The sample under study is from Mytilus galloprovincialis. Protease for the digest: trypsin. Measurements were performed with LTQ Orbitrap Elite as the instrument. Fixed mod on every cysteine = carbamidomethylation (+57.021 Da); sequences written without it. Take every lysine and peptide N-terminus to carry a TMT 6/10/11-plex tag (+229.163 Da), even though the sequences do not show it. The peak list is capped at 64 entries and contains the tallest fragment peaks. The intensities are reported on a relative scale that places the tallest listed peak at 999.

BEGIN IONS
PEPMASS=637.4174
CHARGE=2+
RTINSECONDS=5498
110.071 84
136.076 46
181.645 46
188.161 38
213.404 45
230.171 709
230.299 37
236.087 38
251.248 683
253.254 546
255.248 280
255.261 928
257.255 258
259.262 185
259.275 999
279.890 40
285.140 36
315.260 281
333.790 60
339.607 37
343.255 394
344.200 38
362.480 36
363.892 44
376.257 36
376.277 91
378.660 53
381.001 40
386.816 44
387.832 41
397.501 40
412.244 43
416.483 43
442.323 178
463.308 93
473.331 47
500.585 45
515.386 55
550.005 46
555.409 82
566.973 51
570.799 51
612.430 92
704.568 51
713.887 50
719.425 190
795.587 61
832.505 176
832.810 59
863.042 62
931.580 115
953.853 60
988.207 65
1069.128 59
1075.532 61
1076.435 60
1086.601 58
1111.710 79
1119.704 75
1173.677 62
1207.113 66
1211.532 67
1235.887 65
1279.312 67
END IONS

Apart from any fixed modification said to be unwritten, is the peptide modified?
The answer is no.

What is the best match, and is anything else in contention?
IVIGAQSK
Confidence: high

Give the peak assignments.
376.28: y1; 463.31: y2; 719.43: y5; 832.51: y6; 931.58: y7; 343.26: b1; 442.32: b2; 555.41: b3; 612.43: b4; 315.26: a1; 230.17: cleaved tag

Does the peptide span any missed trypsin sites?
It has none.